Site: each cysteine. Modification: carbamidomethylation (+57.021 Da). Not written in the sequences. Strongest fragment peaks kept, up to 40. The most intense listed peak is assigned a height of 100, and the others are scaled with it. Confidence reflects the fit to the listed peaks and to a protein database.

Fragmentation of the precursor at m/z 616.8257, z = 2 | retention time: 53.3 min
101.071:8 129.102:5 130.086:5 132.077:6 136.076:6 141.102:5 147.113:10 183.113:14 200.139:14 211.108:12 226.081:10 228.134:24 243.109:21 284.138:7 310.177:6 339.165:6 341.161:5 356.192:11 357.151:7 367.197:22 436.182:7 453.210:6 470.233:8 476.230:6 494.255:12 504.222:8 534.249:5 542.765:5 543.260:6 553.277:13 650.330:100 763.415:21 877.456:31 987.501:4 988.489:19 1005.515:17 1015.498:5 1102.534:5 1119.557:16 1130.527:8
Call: INQNLPWGYK (99%)
Modified residues: none; Theoretical neutral mass: 1231.6350 Da; Mass error: +1.5 ppm; Share of listed intensity explained: 82%; Bond coverage: 9 of 9; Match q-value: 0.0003; Protein match: Alpha-2-HS-glycoprotein (AHSG, P02765); Residues: 48-57; Species: Homo sapiens; Residues the ladder does not order: none
Labelled peaks:
101.071 8 immonium Q
129.102 5 y1-H2O
130.086 5 y1-NH3
132.077 6 ?
136.076 6 immonium Y
141.102 5 ?
147.113 10 y1
183.113 14 ?
200.139 14 a2
211.108 12 b2-NH3
226.081 10 ?
228.134 24 b2
243.109 21 int NQ
284.138 7 int PW
310.177 6 y2
339.165 6 b3-NH3
341.161 5 int PWG
356.192 11 b3
357.151 7 int NQN
367.197 22 y3
436.182 7 ?
453.210 6 b4-NH3
470.233 8 b4
476.230 6 ?
494.255 12 ?
504.222 8 int PWGY
534.249 5 ?
542.765 5 ?
543.260 6 ?
553.277 13 y4
650.330 100 y5
763.415 21 y6
877.456 31 y7
987.501 4 ?
988.489 19 y8-NH3
1005.515 17 y8
1015.498 5 ?
1102.534 5 y9-NH3
1119.557 16 y9
1130.527 8 ?

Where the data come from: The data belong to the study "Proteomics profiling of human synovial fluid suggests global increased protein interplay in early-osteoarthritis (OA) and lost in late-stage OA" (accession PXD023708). Taxonomy: Homo sapiens. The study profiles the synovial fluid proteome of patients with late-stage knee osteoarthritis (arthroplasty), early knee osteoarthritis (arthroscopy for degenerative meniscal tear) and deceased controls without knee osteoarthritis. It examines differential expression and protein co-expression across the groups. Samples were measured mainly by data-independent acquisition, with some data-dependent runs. Sample details: material: synovial fluid; clinical group: knee osteoarthritis. The proteins had been digested by trypsin. MS instrument: Q Exactive HF-X | fragmentation: HCD.